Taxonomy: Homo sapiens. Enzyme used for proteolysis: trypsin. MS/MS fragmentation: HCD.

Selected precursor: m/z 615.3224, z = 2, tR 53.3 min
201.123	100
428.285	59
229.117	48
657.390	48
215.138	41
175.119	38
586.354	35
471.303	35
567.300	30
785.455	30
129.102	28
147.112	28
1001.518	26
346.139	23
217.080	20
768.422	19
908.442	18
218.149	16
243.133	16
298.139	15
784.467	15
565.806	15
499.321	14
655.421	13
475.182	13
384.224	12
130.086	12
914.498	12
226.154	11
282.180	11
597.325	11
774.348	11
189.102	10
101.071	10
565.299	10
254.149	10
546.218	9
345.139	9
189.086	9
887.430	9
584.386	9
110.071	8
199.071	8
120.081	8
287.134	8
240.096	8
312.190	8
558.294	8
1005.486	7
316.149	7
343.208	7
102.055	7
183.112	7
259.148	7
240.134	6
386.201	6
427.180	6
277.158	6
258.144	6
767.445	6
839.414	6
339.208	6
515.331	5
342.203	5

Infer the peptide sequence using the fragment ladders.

The precursor at m/z 615.3224, charge 2+, has a neutral mass of 1228.630 Da.

y ions: C-terminus first, starting mass water plus a proton (19.018):
y1 147.112: +128.094 = K
y2 218.149: +71.037 = A
y4 428.285: +210.136 = a gap that fits L/I + P (order open)
y5 499.321: +71.036 = A
y6 586.354: +87.033 = S
y7 657.390: +71.036 = A
y8 785.455: +128.065 = Q
y9 914.498: +129.043 = E
y10 1001.518: +87.020 = S
Gap between the last y ion and the whole peptide (MH+): 228.12 = a gap that fits D + L/I, or E + V (order open)

b series, N-terminal residue first, counted from a proton (1.007):
b2 229.117: +228.110 = a gap that fits D + L/I, or E + V, or M + P (order open)
b3 316.149: +87.032 = S

Putting the steps together: [gap 228.110]SEQASA[gap 210.136]AK. This is not a full sequence.

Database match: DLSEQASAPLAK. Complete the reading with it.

228.110 = DL (calculated 228.111)
210.136 = PL (calculated 210.137)
The whole peptide comes to 1228.630 Da, against 1228.630 measured.

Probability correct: 0.99
Peak identities: 101.071 [imm. Q], 102.055 [imm. E], 129.102 [y1-H2O], 130.086 [y1-NH3], 147.112 [y1], 189.086 [SE-CO internal], 199.071 [SE-H2O internal], 201.123 [a2], 217.080 [SE internal], 218.149 [y2], 229.117 [b2], 282.180 [APL internal], 287.134 [QAS internal], 298.139 [b3-H2O], 316.149 [b3], 345.139 [SEQ internal], 384.224 [y8-H2O^2], 427.180 [b4-H2O], 428.285 [y4], 499.321 [y5], 586.354 [y6], 657.390 [y7], 767.445 [y8-H2O], 768.422 [y8-NH3], 785.455 [y8], 914.498 [y9], 1001.518 [y10]